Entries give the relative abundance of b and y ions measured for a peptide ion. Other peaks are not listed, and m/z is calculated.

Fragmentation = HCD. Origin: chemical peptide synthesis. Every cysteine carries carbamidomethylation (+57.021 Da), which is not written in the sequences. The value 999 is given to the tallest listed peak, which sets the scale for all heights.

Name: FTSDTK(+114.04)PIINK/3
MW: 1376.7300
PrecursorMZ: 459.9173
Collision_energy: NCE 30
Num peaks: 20
147.113 130 y1
244.166 10 y4^2
249.123 170 b2
261.156 340 y2
292.692 200 y5^2
374.240 300 y3
413.761 40 y6^2
451.182 60 b4
464.285 60 y7^2
487.324 100 y4
521.798 30 y8^2
552.230 70 b5
565.314 30 y9^2
584.377 999 y5
615.838 30 y10^2
616.320 10 b10^2
794.368 30 b6
826.515 30 y6
927.562 20 y7
1042.589 10 y8

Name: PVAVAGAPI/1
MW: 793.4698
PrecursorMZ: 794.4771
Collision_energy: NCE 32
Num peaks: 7
197.128 330 b2
229.155 440 y2
268.166 999 b3
367.234 440 b4
438.271 170 b5
495.293 400 b6
566.330 270 b7

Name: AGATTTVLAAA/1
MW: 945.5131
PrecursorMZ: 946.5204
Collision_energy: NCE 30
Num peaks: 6
301.151 964 b4
402.198 448 b5
503.246 999 b6
602.314 999 b7
715.398 620 b8
786.436 723 b9

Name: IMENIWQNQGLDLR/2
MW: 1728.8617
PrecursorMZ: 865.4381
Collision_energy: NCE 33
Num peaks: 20
175.119 170 y1
245.132 280 b2
288.203 999 y2
374.174 130 b3
403.230 130 y3
488.217 310 b4
516.314 30 y4
565.291 10 y9^2
573.336 230 y5
601.301 120 b5
701.394 100 y6
743.376 20 y12^2
787.381 30 b6
815.437 320 y7
915.439 10 b7
943.496 320 y8
1129.575 739 y9
1242.659 100 y10
1356.702 90 y11
1485.745 80 y12

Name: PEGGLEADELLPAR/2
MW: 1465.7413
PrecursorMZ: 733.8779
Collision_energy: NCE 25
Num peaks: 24
175.119 70 y1
227.103 509 b2
284.124 170 b3
341.146 150 b4
343.209 899 y3
454.230 290 b5
456.293 250 y4
569.377 140 y5
583.272 230 b6
620.830 20 y12^2
654.309 130 b7
685.352 40 y13^2
698.420 240 y6
769.336 110 b8
813.446 350 y7
884.484 629 y8
898.379 40 b9
1011.463 130 b10
1013.526 669 y9
1124.547 350 b11
1126.610 110 y10
1183.632 140 y11
1240.653 999 y12
1369.696 220 y13

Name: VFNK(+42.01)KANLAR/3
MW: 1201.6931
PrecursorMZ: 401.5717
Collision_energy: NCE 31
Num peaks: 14
175.119 190 y1
246.156 130 y2
247.144 50 b2
336.711 80 y6^2
359.240 90 y3
421.764 480 y7^2
473.283 280 y4
478.785 430 y8^2
479.279 110 b8^2
544.320 999 y5
552.320 370 y9^2
672.415 849 y6
842.521 210 y7
956.564 40 y8

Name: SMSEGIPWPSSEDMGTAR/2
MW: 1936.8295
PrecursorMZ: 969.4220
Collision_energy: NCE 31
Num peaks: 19
175.119 30 y1
219.080 40 b2
246.156 10 y2
306.112 20 b3
404.225 20 y4
492.176 50 b5
525.730 40 y10^2
535.266 150 y5
605.260 30 b6
618.769 20 y11^2
650.293 30 y6
667.296 30 y12^2
779.335 10 y7
866.367 20 y8
953.399 30 y9
1050.452 450 y10
1236.531 40 y11
1333.584 999 y12
1503.690 30 y14

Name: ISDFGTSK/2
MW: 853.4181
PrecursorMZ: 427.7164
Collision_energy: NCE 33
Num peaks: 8
147.113 400 y1
201.123 160 b2
234.145 330 y2
335.193 190 y3
392.214 250 y4
539.282 509 y5
654.309 330 y6
741.341 999 y7